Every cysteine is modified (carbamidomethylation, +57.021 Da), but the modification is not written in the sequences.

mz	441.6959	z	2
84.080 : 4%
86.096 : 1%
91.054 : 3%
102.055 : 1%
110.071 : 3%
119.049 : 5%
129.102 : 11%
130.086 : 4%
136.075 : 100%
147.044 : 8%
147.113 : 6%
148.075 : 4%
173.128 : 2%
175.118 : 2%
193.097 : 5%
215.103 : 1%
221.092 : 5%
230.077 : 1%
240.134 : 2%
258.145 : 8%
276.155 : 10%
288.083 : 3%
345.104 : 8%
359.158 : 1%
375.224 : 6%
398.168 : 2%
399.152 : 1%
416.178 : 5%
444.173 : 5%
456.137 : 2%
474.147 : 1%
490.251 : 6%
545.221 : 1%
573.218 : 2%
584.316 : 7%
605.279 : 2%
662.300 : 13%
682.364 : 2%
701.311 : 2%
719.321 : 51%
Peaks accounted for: 147.113 is y(1) +K, 276.155 is y(2) +E, 375.224 is y(3) +V, 490.251 is y(4) +D, 605.279 is y(5) +D, 662.300 is y(6) +G, 719.321 is y(7) +G, 221.092 is b(2) +YG, 129.102 is y(1)-H2O, 130.086 is y(1)-NH3, 258.145 is y(2)-H2O, 701.311 is y(7)-H2O, 193.097 is a(2), 215.103 is internal DV, 230.077 is internal GGD, 288.083 is internal GDD, 345.104 is internal GGDD, 84.080 is immonium K-NH3, 102.055 is immonium E, 136.075 is immonium Y
Hits: {"YGGDDVEK": 0.99}
Calculated mass: 881.3767 Da
Error: +0.6 ppm
Share of listed intensity explained: 80%
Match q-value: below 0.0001
From protein: RNA recognition motif-containing protein (TGME49_290660, S8F3H0)
Location: 349-356
Measured neutral mass: 881.377 Da
Order taken from the database: none

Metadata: Sample organism: Toxoplasma gondii ME49. The digesting enzyme was trypsin. Instrument used: Orbitrap Eclipse.